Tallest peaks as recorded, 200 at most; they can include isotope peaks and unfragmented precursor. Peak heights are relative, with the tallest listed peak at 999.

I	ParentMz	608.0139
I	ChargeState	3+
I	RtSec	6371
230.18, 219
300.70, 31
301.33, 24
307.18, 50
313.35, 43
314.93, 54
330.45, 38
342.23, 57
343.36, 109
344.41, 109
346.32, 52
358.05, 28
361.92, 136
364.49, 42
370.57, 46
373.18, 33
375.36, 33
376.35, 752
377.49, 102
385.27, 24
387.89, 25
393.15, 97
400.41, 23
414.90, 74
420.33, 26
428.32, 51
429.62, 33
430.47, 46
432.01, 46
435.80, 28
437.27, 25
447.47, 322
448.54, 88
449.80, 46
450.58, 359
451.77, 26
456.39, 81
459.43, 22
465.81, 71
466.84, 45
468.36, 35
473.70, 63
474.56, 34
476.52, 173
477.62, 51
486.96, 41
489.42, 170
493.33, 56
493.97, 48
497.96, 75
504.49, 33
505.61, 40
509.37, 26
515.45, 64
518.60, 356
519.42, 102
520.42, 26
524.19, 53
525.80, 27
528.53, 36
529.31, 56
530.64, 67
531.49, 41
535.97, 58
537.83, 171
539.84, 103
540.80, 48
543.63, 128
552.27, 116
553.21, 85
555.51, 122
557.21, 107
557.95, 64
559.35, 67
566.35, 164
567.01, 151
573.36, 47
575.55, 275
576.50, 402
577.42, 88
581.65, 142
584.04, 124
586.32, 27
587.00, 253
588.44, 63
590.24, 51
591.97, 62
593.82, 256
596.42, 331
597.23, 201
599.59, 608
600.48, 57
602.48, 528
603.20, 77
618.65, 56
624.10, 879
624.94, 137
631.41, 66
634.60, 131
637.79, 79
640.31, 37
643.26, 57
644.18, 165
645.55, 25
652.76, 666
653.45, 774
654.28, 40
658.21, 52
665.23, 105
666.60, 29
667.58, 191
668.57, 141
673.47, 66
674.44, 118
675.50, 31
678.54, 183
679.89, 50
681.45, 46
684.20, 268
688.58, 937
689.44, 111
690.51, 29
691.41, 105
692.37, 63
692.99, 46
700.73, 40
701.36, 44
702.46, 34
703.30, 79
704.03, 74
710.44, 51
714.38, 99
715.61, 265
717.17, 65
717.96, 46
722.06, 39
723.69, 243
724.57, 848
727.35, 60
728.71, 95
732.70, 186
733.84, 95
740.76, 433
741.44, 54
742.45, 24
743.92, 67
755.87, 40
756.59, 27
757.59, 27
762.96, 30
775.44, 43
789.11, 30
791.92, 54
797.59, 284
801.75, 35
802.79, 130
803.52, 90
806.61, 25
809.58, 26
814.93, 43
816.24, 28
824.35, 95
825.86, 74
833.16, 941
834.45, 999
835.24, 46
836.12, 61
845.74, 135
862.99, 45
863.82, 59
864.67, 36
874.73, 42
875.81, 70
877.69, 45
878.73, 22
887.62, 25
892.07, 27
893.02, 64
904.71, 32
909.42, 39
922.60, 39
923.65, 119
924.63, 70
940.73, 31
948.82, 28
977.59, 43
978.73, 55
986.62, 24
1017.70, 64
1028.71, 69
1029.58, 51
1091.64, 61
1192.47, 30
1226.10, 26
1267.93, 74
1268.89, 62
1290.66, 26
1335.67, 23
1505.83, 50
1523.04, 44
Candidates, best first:
1) (tmt)-LLVPAAEGEDSLK(tmt), carrying a sodium ion in place of a proton (+21.982 Da) at an undetermined site [0.90]
Source protein: KH domain-containing RNA-binding protein QKI (Qki, Q9QYS9); Location: 178-190; Neutral mass: 1821.020 Da
Fragment matches: 624.10 is b10 2+, 376.35 is y1, 652.76 is b4, 602.48 is prec-H2O 3+, 740.76 is y12 2+, 576.50 is y3, 450.58 is y6 2+, 684.20 is y11 2+, 723.69 is b5, 667.58 is b11 2+, 489.42 is y2, 566.35 is b9 2+, 634.60 is y10 2+ or b4-H2O, 555.51 is b3, 923.65 is b7, 674.44 is y4-NH3, 343.36 is b1, 691.41 is y4, 377.49 is y1 isotope, 577.42 is y3 isotope, 456.39 is b2, 924.63 is b7 isotope, 1028.71 is y7, 1029.58 is y7 isotope, 675.50 is y4-NH3 isotope

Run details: The biological source of the sample is Mus musculus. Experimental condition: strain: Diversity Outbred; material: heart; mixed in run: 10 mice of ages 6, 12 and 18 months, both sexes. Proteolysis was carried out with trypsin. Tandem mass spectra were obtained on Orbitrap Fusion by means of CID fragmentation. Low-resolution MS/MS; allow 0.5 m/z on fragment masses.